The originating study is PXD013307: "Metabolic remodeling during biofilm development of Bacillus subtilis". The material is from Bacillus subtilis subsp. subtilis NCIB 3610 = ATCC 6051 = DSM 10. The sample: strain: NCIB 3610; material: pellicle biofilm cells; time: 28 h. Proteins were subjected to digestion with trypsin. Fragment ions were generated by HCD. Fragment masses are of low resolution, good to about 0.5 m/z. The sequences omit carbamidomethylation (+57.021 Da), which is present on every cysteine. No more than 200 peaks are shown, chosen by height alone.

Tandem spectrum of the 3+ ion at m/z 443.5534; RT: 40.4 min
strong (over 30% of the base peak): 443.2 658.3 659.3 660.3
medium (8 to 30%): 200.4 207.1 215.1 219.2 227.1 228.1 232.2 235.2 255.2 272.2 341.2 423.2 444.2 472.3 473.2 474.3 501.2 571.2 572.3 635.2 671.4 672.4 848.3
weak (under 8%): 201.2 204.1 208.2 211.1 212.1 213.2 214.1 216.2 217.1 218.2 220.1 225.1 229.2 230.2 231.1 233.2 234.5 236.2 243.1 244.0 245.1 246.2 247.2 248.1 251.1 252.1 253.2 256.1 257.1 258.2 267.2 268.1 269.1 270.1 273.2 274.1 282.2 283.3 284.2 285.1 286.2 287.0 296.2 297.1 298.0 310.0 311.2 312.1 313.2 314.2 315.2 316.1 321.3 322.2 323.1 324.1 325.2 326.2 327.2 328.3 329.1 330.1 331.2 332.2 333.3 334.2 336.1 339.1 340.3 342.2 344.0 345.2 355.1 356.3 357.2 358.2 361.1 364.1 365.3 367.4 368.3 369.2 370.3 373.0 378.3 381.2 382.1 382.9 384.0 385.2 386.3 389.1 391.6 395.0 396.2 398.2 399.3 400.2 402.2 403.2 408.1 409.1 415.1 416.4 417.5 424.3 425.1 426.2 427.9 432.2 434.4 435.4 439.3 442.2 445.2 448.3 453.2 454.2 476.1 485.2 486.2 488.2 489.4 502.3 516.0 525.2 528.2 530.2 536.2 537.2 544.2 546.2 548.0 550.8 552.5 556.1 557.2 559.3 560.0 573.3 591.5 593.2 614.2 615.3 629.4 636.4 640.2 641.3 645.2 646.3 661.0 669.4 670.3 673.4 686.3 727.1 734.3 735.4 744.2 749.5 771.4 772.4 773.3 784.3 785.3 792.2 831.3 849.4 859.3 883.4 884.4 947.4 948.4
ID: FSFVNVM(ox)FHGK
P(correct): 0.90
Other contenders: none in contention
Monoisotopic mass: 1327.6383 Da; Error: +0.0 ppm; Intensity explained: 11%; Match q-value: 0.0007; Precursor neutral mass: 1327.638 Da
Fragment assignments: y2 at 204.1; a2 at 207.1; b2 at 235.2; y3 at 341.2; y4 at 488.2; y5 at 635.2; y5 isotope at 636.4; y6 at 734.3; y6 isotope at 735.4; y7 at 848.3; y7 isotope at 849.4; y8 at 947.4; y8 isotope at 948.4